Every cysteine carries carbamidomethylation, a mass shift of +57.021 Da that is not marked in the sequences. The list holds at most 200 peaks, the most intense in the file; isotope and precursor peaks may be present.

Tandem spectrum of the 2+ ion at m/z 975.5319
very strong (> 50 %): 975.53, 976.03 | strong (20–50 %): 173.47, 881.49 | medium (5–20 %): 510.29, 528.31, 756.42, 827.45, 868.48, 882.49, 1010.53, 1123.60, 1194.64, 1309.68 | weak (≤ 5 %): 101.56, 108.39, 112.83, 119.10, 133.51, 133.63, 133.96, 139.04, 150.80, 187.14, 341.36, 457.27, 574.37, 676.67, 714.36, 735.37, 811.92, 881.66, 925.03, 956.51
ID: TLLEAIDAIEPPARPTDK [0.99]
Mods: none
Monoisotopic mass: 1949.0470 Da
Precursor mass error: +1.2 ppm
Intensity explained: 79%
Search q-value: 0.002
Observed mass: 1949.049 Da
Peak annotations:
187.14: a2
457.27: b4
510.29: b5-H2O
528.31: b5
756.42: b7
811.92: y15^2
827.45: b8
868.48: y16^2
881.49: y8
882.49: y8 M+1
975.53: precursor^2
976.03: precursor^2 M+1
1010.53: y9
1194.64: y11
1309.68: y12

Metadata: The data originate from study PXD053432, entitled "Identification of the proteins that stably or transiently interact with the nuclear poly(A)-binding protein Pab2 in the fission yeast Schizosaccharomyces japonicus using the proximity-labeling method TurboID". Species sampled: Schizosaccharomyces japonicus. Sample details: material: vegetative cells; genotype: parental strain (untagged); treatment: no bait (parental control); extract: streptavidin enrichment of biotinylated proteins. Cleaved with trypsin. The spectra come from Orbitrap Fusion, and fragmentation was by HCD.